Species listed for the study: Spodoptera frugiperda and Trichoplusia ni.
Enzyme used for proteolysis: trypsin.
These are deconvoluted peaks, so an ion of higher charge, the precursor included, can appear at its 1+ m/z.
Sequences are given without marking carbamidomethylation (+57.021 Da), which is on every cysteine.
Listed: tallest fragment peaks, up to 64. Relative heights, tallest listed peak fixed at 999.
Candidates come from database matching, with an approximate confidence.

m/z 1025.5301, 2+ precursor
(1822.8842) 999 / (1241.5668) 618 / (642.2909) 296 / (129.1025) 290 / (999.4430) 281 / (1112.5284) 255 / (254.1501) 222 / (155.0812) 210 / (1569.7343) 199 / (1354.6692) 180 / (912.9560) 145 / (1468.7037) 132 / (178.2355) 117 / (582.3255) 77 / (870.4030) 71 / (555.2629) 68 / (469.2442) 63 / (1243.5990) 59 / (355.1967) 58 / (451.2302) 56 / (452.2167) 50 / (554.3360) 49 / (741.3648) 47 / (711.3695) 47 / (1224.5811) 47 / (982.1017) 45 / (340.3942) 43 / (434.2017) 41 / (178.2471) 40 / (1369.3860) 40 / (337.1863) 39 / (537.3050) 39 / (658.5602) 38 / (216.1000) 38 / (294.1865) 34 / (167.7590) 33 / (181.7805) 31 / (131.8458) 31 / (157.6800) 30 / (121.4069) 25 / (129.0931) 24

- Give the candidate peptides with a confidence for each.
  KVPGVTNIELEEVSCTFK (confident)

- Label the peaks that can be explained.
  294.1865 -> y(2) +FK, 555.2629 -> y(4) +CT, 642.2909 -> y(5) +S, 741.3648 -> y(6) +V, 870.4030 -> y(7) +E, 999.4430 -> y(8) +E, 1112.5284 -> y(9) +L, 1241.5668 -> y(10) +E, 1354.6692 -> y(11) +I, 1468.7037 -> y(12) +N, 1569.7343 -> y(13) +T, 1822.8842 -> y(16) +PGV, 129.1025 -> y(1)-H2O, 582.3255 -> b(11)-NH3++, 155.0812 -> internal PG, 216.1000 -> internal TN, 254.1501 -> internal VPG, 355.1967 -> internal PGVT, 469.2442 -> internal PGVTN

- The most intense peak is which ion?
  The m/z 1822.8842 peak is y(16), meaning the last 16 residues (PGVTNIELEEVSCTFK), charge 1+.